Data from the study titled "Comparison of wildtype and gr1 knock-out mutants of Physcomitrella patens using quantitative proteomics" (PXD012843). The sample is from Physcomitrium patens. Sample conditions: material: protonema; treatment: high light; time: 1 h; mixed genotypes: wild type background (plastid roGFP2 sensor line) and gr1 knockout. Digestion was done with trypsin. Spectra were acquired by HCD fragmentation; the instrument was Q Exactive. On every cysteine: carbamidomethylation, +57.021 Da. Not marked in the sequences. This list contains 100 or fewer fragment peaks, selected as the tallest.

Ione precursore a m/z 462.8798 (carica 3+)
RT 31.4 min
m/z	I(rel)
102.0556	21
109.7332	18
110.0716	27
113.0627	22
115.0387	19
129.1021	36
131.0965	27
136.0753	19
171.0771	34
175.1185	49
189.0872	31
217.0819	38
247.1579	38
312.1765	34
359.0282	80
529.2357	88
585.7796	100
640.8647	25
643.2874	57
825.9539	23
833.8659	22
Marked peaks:
* 175.12 = y1+
* 312.18 = y2+
* 529.24 = y8++
* 585.78 = y9++
* 643.29 = y10++
* 217.08 = b2+
* 189.09 = a2+
* 102.06 = imm E
* 110.07 = imm H
Possible sequences:
1. TDISDEEREHR (almost certain, 99%)
Mods: none; Elemental formula: C54H87N19O24; Theoretical neutral mass: 1385.6171 Da; Precursor mass error: +0.3 ppm; Bonds covered: 5 of 10; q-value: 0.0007; Protein match: Uncharacterized protein (LOC112286672, A0A2K1K302); Protein's organism: Physcomitrium patens; Neutral mass: 1385.618 Da; Order taken from the database: S4-E9